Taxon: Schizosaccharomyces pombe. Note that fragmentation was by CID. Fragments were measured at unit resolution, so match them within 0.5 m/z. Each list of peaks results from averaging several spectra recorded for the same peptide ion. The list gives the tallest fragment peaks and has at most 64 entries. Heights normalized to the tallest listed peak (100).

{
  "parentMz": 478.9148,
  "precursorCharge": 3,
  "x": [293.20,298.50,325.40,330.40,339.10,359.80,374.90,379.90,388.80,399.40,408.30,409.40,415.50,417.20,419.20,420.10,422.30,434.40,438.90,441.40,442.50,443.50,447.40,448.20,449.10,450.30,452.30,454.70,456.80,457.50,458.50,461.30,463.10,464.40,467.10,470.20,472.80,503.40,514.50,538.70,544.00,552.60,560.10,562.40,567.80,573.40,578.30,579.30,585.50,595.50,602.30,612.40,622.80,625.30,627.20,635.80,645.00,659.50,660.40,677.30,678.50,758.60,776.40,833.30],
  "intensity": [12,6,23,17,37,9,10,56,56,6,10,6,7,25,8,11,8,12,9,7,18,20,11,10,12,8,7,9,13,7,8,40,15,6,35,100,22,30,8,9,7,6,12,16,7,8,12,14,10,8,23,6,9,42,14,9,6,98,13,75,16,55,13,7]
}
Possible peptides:
1. DAPM[+15.9949]FVVGVNLEK (99%)
Modifications: oxidation on M4; Calculated monoisotopic mass: 1433.7225 Da; Taxon: Schizosaccharomyces pombe; Order taken from the database: D1-A2, P3-F5, N10-E12
Fragment matches:
330.40,y(6)++ or b(6)-H2O++
339.10,b(6)++
379.90,y(7)++
388.80,b(7)++
417.20,b(8)++
467.10,b(9)++
503.40,y(4)
578.30,b(5)
602.30,y(5)
625.30,y(11)++
645.00,b(12)++
659.50,y(6)
677.30,b(6)
758.60,y(7)
776.40,b(7)
833.30,b(8)